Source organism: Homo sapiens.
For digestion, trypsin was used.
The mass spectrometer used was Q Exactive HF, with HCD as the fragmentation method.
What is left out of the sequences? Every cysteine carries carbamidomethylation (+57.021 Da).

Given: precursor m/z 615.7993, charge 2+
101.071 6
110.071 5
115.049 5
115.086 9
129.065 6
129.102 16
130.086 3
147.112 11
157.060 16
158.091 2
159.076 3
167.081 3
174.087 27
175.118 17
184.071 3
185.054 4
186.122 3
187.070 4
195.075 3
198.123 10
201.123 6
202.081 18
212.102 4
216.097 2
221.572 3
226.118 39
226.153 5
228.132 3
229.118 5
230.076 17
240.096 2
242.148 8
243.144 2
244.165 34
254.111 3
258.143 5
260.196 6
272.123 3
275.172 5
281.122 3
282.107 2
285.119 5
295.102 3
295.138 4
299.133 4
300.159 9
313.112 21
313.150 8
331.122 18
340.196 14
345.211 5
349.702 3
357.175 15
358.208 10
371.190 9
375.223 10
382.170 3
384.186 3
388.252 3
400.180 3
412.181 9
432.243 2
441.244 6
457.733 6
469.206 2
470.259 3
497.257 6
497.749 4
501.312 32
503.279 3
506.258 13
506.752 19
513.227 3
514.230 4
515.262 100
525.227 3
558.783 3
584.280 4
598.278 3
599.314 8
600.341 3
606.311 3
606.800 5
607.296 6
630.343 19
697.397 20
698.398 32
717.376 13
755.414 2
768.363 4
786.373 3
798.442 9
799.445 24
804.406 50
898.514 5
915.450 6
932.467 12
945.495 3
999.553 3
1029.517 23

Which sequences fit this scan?
#1 NSPQSSPTSTPK (prob. 99%)

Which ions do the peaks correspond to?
{"y1 +K": 147.112, "y2 +P": 244.165, "y3 +T": 345.211, "y4 +S": 432.243, "y6 +PT": 630.343, "y7 +S": 717.376, "y8 +S": 804.406, "y9 +Q": 932.467, "y10 +P": 1029.517, "y10^2+": 515.262, "y11^2+ +S": 558.783, "b2 +NS": 202.081, "b3 +P": 299.133, "y1-18": 129.102, "y1-17": 130.086, "y2-18": 226.153, "y9-18^2+": 457.733, "y10-18^2+": 506.258, "y10-17^2+": 506.752, "b2-18": 184.071, "b2-17": 185.054, "b3-18": 281.122, "b3-17": 282.107, "a2": 174.087, "p-18^2+": 606.800, "int PQ-28": 198.123, "int QS": 216.097, "int PQ": 226.118, "int SSP-18": 254.111, "int SSP": 272.123, "int SPQ-18": 295.138, "int SPQ": 313.150, "int SPQS": 400.180, "int PQSSPT": 598.278, "immonium Q": 101.071, "p-18^2+ isotope": 607.296}

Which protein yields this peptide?
Influenza virus NS1A-binding protein (IVNS1ABP, Q9Y6Y0), residues 321 to 332.